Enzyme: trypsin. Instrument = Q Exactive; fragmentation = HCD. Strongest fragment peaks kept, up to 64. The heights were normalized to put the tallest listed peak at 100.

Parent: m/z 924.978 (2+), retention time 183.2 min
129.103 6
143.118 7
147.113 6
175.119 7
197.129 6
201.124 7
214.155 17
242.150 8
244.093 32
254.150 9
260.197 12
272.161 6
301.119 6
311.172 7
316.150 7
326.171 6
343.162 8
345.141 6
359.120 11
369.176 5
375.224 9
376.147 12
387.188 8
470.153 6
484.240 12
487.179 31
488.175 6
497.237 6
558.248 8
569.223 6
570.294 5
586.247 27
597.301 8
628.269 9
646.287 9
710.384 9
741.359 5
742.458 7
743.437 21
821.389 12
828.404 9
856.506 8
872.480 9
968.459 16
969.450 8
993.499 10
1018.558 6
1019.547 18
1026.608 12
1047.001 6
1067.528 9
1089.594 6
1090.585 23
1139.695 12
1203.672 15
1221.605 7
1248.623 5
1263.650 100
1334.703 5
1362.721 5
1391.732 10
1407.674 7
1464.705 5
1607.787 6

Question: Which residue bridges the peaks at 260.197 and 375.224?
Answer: A gap of 115.027 fits asparagine (N) with deamidation, residue mass 115.027.

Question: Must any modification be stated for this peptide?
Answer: Yes. To be listed: deamidation on N16.

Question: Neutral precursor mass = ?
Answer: Neutral mass: 1847.941 Da; formula: (m/z − 1.00728) × 2.

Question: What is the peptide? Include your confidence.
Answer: LGTDAGMLAFEPATVN[Deamidated]IK (99%)

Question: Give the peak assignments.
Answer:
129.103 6 y1-H2O
143.118 7 a2
147.113 6 y1
175.119 7 n/a
197.129 6 n/a
201.124 7 n/a
214.155 17 n/a
242.150 8 n/a
244.093 32 internal DAG
254.150 9 b3-H2O
260.197 12 y2
272.161 6 b3
301.119 6 n/a
311.172 7 n/a
316.150 7 internal TVN[Deamidated]
326.171 6 n/a
343.162 8 n/a
345.141 6 internal GTDA
359.120 11 n/a
369.176 5 b4-H2O
375.224 9 y3
376.147 12 n/a
387.188 8 b4
470.153 6 n/a
484.240 12 internal PATVN[Deamidated]
487.179 31 n/a
488.175 6 n/a
497.237 6 b6-H2O
558.248 8 n/a
569.223 6 n/a
570.294 5 n/a
586.247 27 n/a
597.301 8 n/a
628.269 9 b7-H2O
646.287 9 b7
710.384 9 n/a
741.359 5 b8-H2O
742.458 7 n/a
743.437 21 y7
821.389 12 n/a
828.404 9 n/a
856.506 8 n/a
872.480 9 y8
968.459 16 n/a
969.450 8 n/a
993.499 10 n/a
1018.558 6 n/a
1019.547 18 y9
1026.608 12 n/a
1047.001 6 n/a
1067.528 9 n/a
1089.594 6 n/a
1090.585 23 y10
1139.695 12 n/a
1203.672 15 y11
1221.605 7 n/a
1248.623 5 n/a
1263.650 100 n/a
1334.703 5 y12
1362.721 5 n/a
1391.732 10 y13
1407.674 7 n/a
1464.705 5 n/a
1607.787 6 n/a